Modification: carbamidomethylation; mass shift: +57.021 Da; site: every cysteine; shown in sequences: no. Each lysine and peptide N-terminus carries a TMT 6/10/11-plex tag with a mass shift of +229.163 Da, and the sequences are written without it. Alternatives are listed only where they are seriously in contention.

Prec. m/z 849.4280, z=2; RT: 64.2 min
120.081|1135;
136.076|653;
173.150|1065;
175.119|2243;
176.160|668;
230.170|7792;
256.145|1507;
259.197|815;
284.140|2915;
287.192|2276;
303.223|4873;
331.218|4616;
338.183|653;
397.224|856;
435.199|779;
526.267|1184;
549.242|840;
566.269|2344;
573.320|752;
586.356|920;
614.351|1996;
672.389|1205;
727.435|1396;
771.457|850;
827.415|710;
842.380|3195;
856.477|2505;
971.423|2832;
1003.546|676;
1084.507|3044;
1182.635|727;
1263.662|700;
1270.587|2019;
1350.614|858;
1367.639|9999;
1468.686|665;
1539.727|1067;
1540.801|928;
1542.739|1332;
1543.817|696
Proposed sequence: TPWIEFENNYR 99%
Formula: C76[13C]4H113N18[15N]O22 | Calculated mass: 1696.8412 Da | Precursor error: +0.1 ppm | Share of listed intensity explained: 81% | Backbone bonds with an ion: 9 of 10 | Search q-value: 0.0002 | Species: Mus musculus
Assignments:
175.119: y1
338.183: y2
566.269: y4
842.380: y6
971.423: y7
1084.507: y8
1270.587: y9
1367.639: y10
331.218: b1
614.351: b3
727.435: b4
856.477: b5
1003.546: b6
435.199: y3-NH3
549.242: y4-NH3
1350.614: y10-NH3
303.223: a1
586.356: a3
256.145: int. PW-CO
284.140: int. PW
397.224: int. PWI
526.267: int. PWIE
120.081: immonium F
136.076: immonium Y
230.170: tag ion

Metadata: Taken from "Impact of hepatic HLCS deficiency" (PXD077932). The sample was obtained from Mus musculus. The digesting enzyme was trypsin. Acquisition: HCD on Orbitrap Fusion Lumos.